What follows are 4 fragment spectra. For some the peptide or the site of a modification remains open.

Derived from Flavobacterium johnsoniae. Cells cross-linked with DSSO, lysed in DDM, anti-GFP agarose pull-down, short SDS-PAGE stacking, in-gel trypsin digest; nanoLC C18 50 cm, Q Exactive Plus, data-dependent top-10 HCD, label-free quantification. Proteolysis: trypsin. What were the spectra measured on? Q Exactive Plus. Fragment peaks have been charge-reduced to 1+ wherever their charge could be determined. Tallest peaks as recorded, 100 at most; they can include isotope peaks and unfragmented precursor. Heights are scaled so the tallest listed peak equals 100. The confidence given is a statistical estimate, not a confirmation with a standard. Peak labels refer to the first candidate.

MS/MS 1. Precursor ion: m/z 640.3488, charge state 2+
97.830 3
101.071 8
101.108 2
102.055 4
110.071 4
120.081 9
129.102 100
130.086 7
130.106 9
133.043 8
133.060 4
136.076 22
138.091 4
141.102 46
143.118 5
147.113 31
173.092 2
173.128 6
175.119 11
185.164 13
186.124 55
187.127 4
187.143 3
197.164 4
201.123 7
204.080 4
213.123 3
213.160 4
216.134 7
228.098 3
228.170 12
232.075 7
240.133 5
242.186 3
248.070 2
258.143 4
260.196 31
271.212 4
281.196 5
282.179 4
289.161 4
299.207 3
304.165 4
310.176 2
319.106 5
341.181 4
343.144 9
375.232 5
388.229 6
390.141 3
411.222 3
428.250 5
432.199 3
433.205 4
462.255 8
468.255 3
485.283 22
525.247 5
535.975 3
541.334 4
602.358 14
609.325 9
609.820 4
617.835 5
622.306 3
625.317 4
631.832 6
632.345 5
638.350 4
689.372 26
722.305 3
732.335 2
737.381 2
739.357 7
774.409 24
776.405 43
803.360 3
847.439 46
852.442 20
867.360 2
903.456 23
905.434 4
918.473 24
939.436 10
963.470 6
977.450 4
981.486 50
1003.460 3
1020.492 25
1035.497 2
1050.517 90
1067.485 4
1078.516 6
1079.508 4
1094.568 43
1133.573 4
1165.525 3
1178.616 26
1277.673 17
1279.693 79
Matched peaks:
- y1 +K, 147.113
- y2 +I, 260.196
- y4 +SD, 462.255
- y5 +Y, 625.317
- y6 +N, 739.357
- y7 +I, 852.442
- y8 +E, 981.486
- y9 +L, 1094.568
- b1 +(cam)-K, 186.124
- b2 +L, 299.207
- b3 +E, 428.250
- b4 +I, 541.334
- b8, 1020.492
- b9 +I, 1133.573
- y1-H2O, 129.102
- y1-NH3, 130.086
- y2-H2O, 242.186
- y8-H2O, 963.470
- b2-H2O, 281.196
- b2-NH3, 282.179
- b3-NH3, 411.222
- b5-NH3, 638.350
- b8-NH3, 1003.460
- a2, 271.212
- p-NH3 2+, 631.832
- p, 1279.693
- Imm-K, 101.108
- Imm-E, 102.055
- Imm-Y, 136.076
- y1-H2O isotope, 130.106
- b1 isotope, 187.127
Match: (cam)-KLEINYSDIK 60% / K(cam)LEINYSDIK 30%
Protein: DUF4292 domain-containing protein (SAMN05444388_101880, A0A1M5HJ96)

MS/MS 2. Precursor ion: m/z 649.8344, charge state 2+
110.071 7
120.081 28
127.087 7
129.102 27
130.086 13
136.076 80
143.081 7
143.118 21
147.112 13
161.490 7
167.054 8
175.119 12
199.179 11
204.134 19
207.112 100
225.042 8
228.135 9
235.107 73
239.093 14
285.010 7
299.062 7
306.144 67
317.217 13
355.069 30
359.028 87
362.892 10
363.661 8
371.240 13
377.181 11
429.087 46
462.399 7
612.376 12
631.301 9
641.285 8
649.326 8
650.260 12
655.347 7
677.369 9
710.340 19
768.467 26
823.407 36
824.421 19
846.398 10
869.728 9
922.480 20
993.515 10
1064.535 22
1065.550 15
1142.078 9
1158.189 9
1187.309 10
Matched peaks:
- y1 +K, 147.112
- y2 +G, 204.134
- y3 +L, 317.217
- y6 +DS(fo)Y, 710.340
- y7 +I, 823.407
- y8 +V, 922.480
- y9 +A, 993.515
- b2 +AY, 235.107
- b3 +A, 306.144
- b4 +A, 377.181
- y1-H2O, 129.102
- y1-NH3, 130.086
- a2, 207.112
- int AA, 143.081
- Imm-Y, 136.076
Match: AYAAVIDS(fo)YLGK 85%
Theoretical neutral mass: 1297.6554 Da
Intensity explained: 49%
Cleavages seen: 8 of 11

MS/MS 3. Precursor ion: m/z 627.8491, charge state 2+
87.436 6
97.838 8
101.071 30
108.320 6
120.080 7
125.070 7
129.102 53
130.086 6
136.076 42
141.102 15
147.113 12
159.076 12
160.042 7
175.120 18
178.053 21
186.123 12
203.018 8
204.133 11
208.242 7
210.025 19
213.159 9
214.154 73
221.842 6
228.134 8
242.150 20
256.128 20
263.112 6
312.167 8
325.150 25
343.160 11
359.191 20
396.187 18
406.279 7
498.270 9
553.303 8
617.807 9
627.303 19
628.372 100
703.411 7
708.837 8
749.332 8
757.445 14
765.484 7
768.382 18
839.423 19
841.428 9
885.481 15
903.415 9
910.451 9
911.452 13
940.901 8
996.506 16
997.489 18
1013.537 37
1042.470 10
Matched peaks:
- y1 +R, 175.120
- y6, 757.445
- y7 +Q, 885.481
- y8 +Q, 1013.537
- b2 +(cam)-AL, 242.150
- b4 +QQ, 498.270
- b7 +NNI, 839.423
- y8-NH3, 996.506
- a1, 101.071
- a2, 214.154
Match: (cam)-ALQQNNIQLR 40%

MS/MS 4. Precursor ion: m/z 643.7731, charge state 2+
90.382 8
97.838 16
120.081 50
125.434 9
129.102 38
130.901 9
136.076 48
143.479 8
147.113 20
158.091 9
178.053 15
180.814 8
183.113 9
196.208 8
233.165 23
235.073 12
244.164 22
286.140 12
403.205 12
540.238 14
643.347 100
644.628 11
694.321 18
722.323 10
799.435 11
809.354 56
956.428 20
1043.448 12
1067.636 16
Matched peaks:
- y4, 403.205
- y7 +S(fo)GF, 722.323
- y8 +S, 809.354
- y9 +F, 956.428
- y10 +S, 1043.448
- y1-NH3, 158.091
- Imm-F, 120.081
Match: EGGSFSS(fo)GFGNGR 30% / EGGSFS(fo)SGFGNGR 10%